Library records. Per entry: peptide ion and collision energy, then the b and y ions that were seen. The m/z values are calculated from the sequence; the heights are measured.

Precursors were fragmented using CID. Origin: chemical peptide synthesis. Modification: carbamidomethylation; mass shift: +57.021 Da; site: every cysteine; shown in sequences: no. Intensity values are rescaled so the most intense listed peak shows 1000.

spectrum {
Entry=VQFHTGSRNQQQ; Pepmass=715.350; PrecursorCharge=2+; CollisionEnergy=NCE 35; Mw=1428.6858
642.316|1000 [b11^2+]
601.787|558 [y10^2+]
918.439|522 [y8]
817.391|460 [y7]
1202.566|191 [y10]
613.309|181 [b5]
1055.498|178 [y9]
512.262|148 [b4]
528.253|131 [y9^2+]
673.338|98 [y5]
1155.565|92 [b10]
665.816|92 [y11^2+]
670.331|86 [b6]
913.464|71 [b8]
760.370|70 [y6]
1027.507|66 [b9]
578.286|55 [b10^2+]
375.203|53 [b3]
757.363|48 [b7]
1283.624|43 [b11]
228.134|40 [b2]
517.237|33 [y4]
275.135|21 [y2]
514.257|15 [b9^2+]
403.194|9 [y3]
379.185|2 [b7^2+]
457.236|1 [b8^2+]
}

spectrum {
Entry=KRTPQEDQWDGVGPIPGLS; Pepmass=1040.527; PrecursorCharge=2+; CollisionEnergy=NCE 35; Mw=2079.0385
854.426|1000 [b15^2+]
1284.597|727 [b10]
988.005|708 [b18^2+]
855.432|435 [b7]
1707.845|354 [b15]
373.208|325 [y4]
796.456|293 [y9]
1440.687|291 [b12]
640.366|113 [y7]
931.463|92 [b17^2+]
1225.621|87 [y12]
740.405|78 [b6]
1169.570|65 [b9]
1497.708|61 [b13]
902.952|54 [b16^2+]
983.490|49 [b8]
1341.618|35 [b11]
911.483|28 [y10]
1097.563|23 [y11]
720.847|23 [b12^2+]
583.345|22 [y6]
749.358|21 [b13^2+]
739.435|20 [y8]
976.479|17 [y18^2+]
611.362|17 [b5]
1694.802|16 [y16]
642.802|13 [b10^2+]
386.251|10 [b3]
486.292|10 [y5]
1795.850|9 [y17]
1340.648|7 [y13]
671.313|5 [b11^2+]
1594.761|5 [b14]
1469.691|4 [y14]
585.289|4 [b9^2+]
483.304|2 [b4]
1951.951|2 [y18]
1597.749|1 [y15]
1804.898|1 [b16]
}

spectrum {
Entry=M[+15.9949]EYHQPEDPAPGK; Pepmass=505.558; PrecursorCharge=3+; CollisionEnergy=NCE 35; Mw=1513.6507
469.277|1000 [y5]
523.698|780 [b8^2+]
619.794|412 [y11^2+]
584.304|288 [y6]
301.187|264 [y3]
466.184|248 [b7^2+]
405.703|203 [y8^2+]
810.399|161 [y8]
353.137|153 [b5^2+]
705.266|150 [b5]
235.142|114 [y5^2+]
684.315|101 [y12^2+]
684.780|101 [b12^2+]
577.208|91 [b4]
607.743|86 [b10^2+]
277.085|51 [b2]
538.262|47 [y10^2+]
1046.388|45 [b8]
656.269|42 [b11^2+]
440.149|35 [b3]
292.656|35 [y6^2+]
372.224|33 [y4]
713.346|30 [y7]
572.224|30 [b9^2+]
401.663|28 [b6^2+]
931.361|24 [b7]
938.458|19 [y9]
204.134|15 [y2]
289.107|10 [b4^2+]
357.177|8 [y7^2+]
147.113|5 [y1]
1214.478|4 [b10]
802.319|2 [b6]
151.097|1 [y3^2+]
1075.517|1 [y10]
}

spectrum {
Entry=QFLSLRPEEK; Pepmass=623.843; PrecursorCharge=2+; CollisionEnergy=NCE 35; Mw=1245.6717
971.531|1000 [b8]
971.552|1000 [y8]
858.468|473 [y7]
276.134|399 [b2]
276.155|399 [y2]
502.251|353 [y4]
550.790|324 [b9^2+]
745.436|253 [b6]
658.352|213 [y5]
559.814|180 [y9^2+]
389.218|137 [b3]
771.436|136 [y6]
1100.573|133 [b9]
1118.620|101 [y9]
486.269|94 [b8^2+]
486.280|94 [y8^2+]
429.738|71 [y7^2+]
589.334|56 [b5]
476.250|53 [b4]
842.488|21 [b7]
405.198|16 [y3]
373.221|15 [b6^2+]
421.748|14 [b7^2+]
386.222|9 [y6^2+]
}

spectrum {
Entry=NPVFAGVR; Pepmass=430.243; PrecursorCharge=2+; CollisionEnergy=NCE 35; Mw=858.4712
549.314|1000 [y5]
373.221|694 [y7^2+]
402.246|514 [y4]
311.171|450 [b3]
648.383|309 [y6]
331.209|299 [y3]
212.103|211 [b2]
324.695|155 [y6^2+]
458.240|121 [b4]
529.277|104 [b5]
175.119|71 [y1]
745.436|58 [y7]
274.187|31 [y2]
586.298|27 [b6]
685.367|25 [b7]
275.161|18 [y5^2+]
}

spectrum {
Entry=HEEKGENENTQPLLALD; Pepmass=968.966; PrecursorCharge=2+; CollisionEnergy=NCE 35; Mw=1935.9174
1296.545|1000 [b11]
845.905|673 [b15^2+]
641.387|569 [y6]
953.396|218 [b8]
753.845|162 [b13^2+]
1168.487|131 [b10]
1506.682|86 [b13]
824.353|86 [b7]
710.310|72 [b6]
900.437|63 [y16^2+]
524.246|61 [b4]
769.445|60 [y7]
870.493|59 [y8]
1067.439|58 [b9]
431.250|50 [y4]
396.151|46 [b3]
1227.622|41 [y11]
1670.823|37 [y15]
1413.686|35 [y13]
984.536|35 [y9]
648.776|30 [b11^2+]
697.303|29 [b12^2+]
771.394|26 [y14^2+]
1113.579|25 [y10]
1619.766|22 [b14]
1541.781|21 [y14]
544.334|21 [y5]
584.747|19 [b10^2+]
1393.598|15 [b12]
581.268|10 [b5]
1799.866|7 [y16]
318.166|6 [y3]
477.202|4 [b8^2+]
534.223|3 [b9^2+]
}

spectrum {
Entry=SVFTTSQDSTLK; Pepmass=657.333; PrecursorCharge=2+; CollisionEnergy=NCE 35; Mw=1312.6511
564.283|1000 [y10^2+]
778.394|314 [y7]
879.442|262 [y8]
980.490|251 [y9]
1127.558|233 [y10]
691.362|94 [y6]
563.304|74 [y5]
435.224|67 [b4]
334.176|64 [b3]
448.277|61 [y4]
361.245|34 [y3]
536.271|32 [b5]
866.389|31 [b8]
751.362|22 [b7]
1167.553|21 [b11]
953.421|21 [b9]
623.304|20 [b6]
260.197|14 [y2]
490.748|11 [y9^2+]
1054.469|11 [b10]
187.108|10 [b2]
440.225|10 [y8^2+]
613.817|4 [y11^2+]
346.185|1 [y6^2+]
1226.626|1 [y11]
}

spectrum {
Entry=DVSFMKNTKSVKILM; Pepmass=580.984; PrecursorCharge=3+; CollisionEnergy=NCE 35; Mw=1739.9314
763.925|1000 [y13^2+]
690.422|410 [y6]
796.447|384 [b14^2+]
720.409|332 [y12^2+]
739.905|297 [b13^2+]
646.875|185 [y11^2+]
683.363|135 [b12^2+]
504.321|101 [y4]
603.390|93 [y5]
215.103|63 [b2]
263.142|52 [y2]
460.286|41 [y8^2+]
923.429|34 [b8]
302.135|33 [b3]
302.199|33 [y5^2+]
569.782|33 [b10^2+]
818.517|31 [y7]
822.381|22 [b7]
449.203|21 [b4]
619.316|20 [b11^2+]
1033.607|19 [y9]
376.226|17 [y3]
708.339|15 [b6]
919.565|12 [y8]
1051.524|11 [b9]
581.355|9 [y10^2+]
409.762|8 [y7^2+]
411.694|7 [b7^2+]
462.218|6 [b8^2+]
813.460|6 [y14^2+]
1237.625|5 [b11]
580.244|4 [b5]
345.715|4 [y6^2+]
1161.702|4 [y10]
354.673|2 [b6^2+]
252.664|2 [y4^2+]
1292.743|1 [y11]
1138.556|1 [b10]
1365.719|1 [b12]
}

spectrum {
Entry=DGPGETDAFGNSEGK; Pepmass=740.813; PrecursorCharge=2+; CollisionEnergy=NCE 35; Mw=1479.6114
654.789|1000 [y13^2+]
1025.453|590 [y10]
591.273|426 [y6]
924.406|253 [y9]
809.379|204 [y8]
890.353|179 [b9]
683.299|177 [y14^2+]
456.173|134 [b5]
420.209|131 [y4]
672.247|88 [b7]
1154.496|74 [y11]
557.220|73 [b6]
534.252|70 [y5]
1277.492|51 [b13]
1061.417|48 [b11]
1211.517|37 [y12]
333.177|28 [y3]
327.130|26 [b4]
1148.449|24 [b12]
947.374|24 [b10]
1334.513|12 [b14]
270.108|8 [b3]
1308.570|4 [y13]
606.262|3 [y12^2+]
577.752|2 [y11^2+]
513.230|2 [y10^2+]
743.284|2 [b8]
738.342|1 [y7]
462.707|1 [y9^2+]
}